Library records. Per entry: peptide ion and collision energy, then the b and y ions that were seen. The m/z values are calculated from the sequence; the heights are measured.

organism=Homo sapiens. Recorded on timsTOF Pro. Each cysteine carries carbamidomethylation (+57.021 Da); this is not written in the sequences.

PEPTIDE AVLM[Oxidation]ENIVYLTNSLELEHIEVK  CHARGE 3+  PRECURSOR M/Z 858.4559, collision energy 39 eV
mz 674.318 abund 1.00 = b_6
mz 431.232 abund 0.91 = b_4
mz 625.367 abund 0.74 = y_5
mz 867.493 abund 0.73 = y_7
mz 996.536 abund 0.62 = y_8
mz 754.409 abund 0.61 = y_6
mz 844.449 abund 0.60 = y_14^2+
mz 787.402 abund 0.57 = b_7
mz 560.275 abund 0.56 = b_5
mz 706.375 abund 0.53 = y_12^2+
mz 893.983 abund 0.43 = y_15^2+
mz 1202.127 abund 0.40 = y_20^2+
mz 1145.585 abund 0.36 = y_19^2+
mz 284.197 abund 0.33 = b_3
mz 655.851 abund 0.33 = y_11^2+
mz 1072.068 abund 0.30 = y_18^2+
mz 313.187 abund 0.29 = y_5^2+
mz 1109.620 abund 0.29 = y_9
mz 950.525 abund 0.28 = y_16^2+
mz 246.181 abund 0.27 = y_2
mz 1162.618 abund 0.26 = b_10
mz 1687.890 abund 0.26 = y_14
mz 1411.743 abund 0.25 = y_12
mz 762.917 abund 0.25 = y_13^2+
mz 886.470 abund 0.25 = b_8
mz 1007.546 abund 0.23 = y_17^2+
mz 555.314 abund 0.22 = y_9^2+
mz 1196.652 abund 0.22 = y_10
mz 375.224 abund 0.21 = y_3
mz 498.772 abund 0.19 = y_8^2+
mz 1049.534 abund 0.18 = b_9
mz 488.308 abund 0.17 = y_4
mz 598.830 abund 0.16 = y_10^2+
mz 1310.695 abund 0.14 = y_11
mz 434.250 abund 0.10 = y_7^2+
mz 1164.593 abund 0.09 = b_20^2+
mz 1251.662 abund 0.08 = y_21^2+

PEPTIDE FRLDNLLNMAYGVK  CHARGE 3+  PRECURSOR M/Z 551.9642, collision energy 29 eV
mz 646.331 abund 1.00 = b_5
mz 532.288 abund 0.87 = b_4
mz 782.387 abund 0.86 = y_7
mz 895.471 abund 0.83 = y_8
mz 872.499 abund 0.81 = b_7
mz 466.266 abund 0.70 = y_4
mz 303.203 abund 0.65 = y_3
mz 759.415 abund 0.60 = b_6
mz 668.344 abund 0.54 = y_6
mz 537.303 abund 0.17 = y_5

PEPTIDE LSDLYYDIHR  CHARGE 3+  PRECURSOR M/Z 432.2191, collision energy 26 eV
mz 201.123 abund 1.00 = b_2
mz 352.180 abund 0.64 = y_5^2+
mz 540.289 abund 0.55 = y_4
mz 591.283 abund 0.39 = y_9^2+
mz 312.178 abund 0.39 = y_2
mz 425.262 abund 0.33 = y_3
mz 703.352 abund 0.19 = y_5
mz 979.500 abund 0.19 = y_7
mz 866.416 abund 0.18 = y_6

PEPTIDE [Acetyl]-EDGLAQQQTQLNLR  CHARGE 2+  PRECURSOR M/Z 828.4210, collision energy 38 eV
mz 287.087 abund 1.00 = b_2
mz 288.203 abund 0.90 = y_2
mz 402.246 abund 0.82 = y_3
mz 656.289 abund 0.74 = b_6
mz 344.109 abund 0.72 = b_3
mz 457.193 abund 0.69 = b_4
mz 1000.553 abund 0.61 = y_8
mz 643.389 abund 0.57 = y_5
mz 872.495 abund 0.50 = y_7
mz 528.230 abund 0.43 = b_5
mz 1128.612 abund 0.40 = y_9
mz 1199.649 abund 0.39 = y_10
mz 515.330 abund 0.33 = y_4
mz 744.436 abund 0.27 = y_6
mz 784.347 abund 0.27 = b_7

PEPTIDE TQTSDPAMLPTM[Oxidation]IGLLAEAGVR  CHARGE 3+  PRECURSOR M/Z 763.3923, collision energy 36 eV
mz 715.410 abund 1.00 = y_7
mz 832.351 abund 0.70 = b_8
mz 533.220 abund 0.60 = b_5
mz 402.246 abund 0.50 = y_4
mz 573.321 abund 0.46 = y_11^2+
mz 885.515 abund 0.45 = y_9
mz 672.371 abund 0.44 = y_13^2+
mz 230.114 abund 0.43 = b_2
mz 531.289 abund 0.41 = y_5
mz 728.913 abund 0.36 = y_14^2+
mz 499.803 abund 0.33 = y_10^2+
mz 701.310 abund 0.33 = b_7
mz 331.209 abund 0.32 = y_3
mz 602.326 abund 0.32 = y_6
mz 794.433 abund 0.31 = y_15^2+
mz 1460.676 abund 0.28 = b_14
mz 1145.635 abund 0.28 = y_11
mz 828.494 abund 0.25 = y_8
mz 1343.735 abund 0.21 = y_13
mz 418.193 abund 0.19 = b_4
mz 630.273 abund 0.17 = b_6
mz 1246.682 abund 0.14 = y_12
mz 998.599 abund 0.12 = y_10
mz 945.435 abund 0.06 = b_9

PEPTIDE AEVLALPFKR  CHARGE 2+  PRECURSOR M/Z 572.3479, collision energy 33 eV
mz 660.419 abund 1.00 = y_5
mz 731.456 abund 0.94 = y_6
mz 484.277 abund 0.84 = b_5
mz 547.335 abund 0.77 = y_4
mz 844.540 abund 0.59 = y_7
mz 303.214 abund 0.48 = y_2
mz 300.155 abund 0.36 = b_3
mz 201.087 abund 0.21 = b_2
mz 450.282 abund 0.18 = y_3
mz 943.609 abund 0.16 = y_8

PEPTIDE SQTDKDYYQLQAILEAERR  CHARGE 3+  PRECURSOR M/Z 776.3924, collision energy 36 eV
mz 663.878 abund 1.00 = y_11^2+
mz 387.217 abund 0.98 = y_6^2+
mz 543.307 abund 0.95 = y_9^2+
mz 948.502 abund 0.93 = y_15^2+
mz 330.675 abund 0.90 = y_5^2+
mz 1056.540 abund 0.79 = y_17^2+
mz 745.410 abund 0.74 = y_12^2+
mz 443.759 abund 0.72 = y_7^2+
mz 216.098 abund 0.70 = b_2
mz 599.849 abund 0.70 = y_10^2+
mz 777.875 abund 0.68 = b_13^2+
mz 1129.480 abund 0.62 = b_9
mz 531.300 abund 0.61 = y_4
mz 331.220 abund 0.57 = y_2
mz 1554.743 abund 0.55 = b_13
mz 675.294 abund 0.53 = b_6
mz 432.173 abund 0.52 = b_4
mz 266.154 abund 0.51 = y_4^2+
mz 773.426 abund 0.51 = y_6
mz 826.941 abund 0.51 = y_13^2+
mz 460.263 abund 0.48 = y_3
mz 1001.421 abund 0.47 = b_8
mz 1198.690 abund 0.46 = y_10
mz 884.455 abund 0.41 = y_14^2+
mz 838.358 abund 0.40 = b_7
mz 685.815 abund 0.29 = b_11^2+
mz 1006.016 abund 0.11 = y_16^2+